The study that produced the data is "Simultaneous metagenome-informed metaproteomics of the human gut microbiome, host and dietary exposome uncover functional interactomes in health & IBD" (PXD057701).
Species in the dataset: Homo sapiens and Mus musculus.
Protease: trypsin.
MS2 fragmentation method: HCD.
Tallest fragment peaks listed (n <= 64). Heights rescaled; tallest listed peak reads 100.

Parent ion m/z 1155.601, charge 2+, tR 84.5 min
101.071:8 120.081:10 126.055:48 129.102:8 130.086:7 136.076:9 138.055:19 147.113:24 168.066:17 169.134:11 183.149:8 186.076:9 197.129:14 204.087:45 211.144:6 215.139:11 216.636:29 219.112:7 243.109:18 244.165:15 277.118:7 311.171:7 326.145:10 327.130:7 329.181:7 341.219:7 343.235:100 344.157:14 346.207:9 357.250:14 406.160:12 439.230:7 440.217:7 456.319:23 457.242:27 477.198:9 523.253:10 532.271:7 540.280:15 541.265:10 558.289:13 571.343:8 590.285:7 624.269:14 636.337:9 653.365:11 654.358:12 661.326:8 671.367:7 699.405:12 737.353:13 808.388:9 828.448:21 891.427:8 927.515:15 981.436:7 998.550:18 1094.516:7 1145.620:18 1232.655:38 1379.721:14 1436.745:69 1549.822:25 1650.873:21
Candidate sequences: unidentified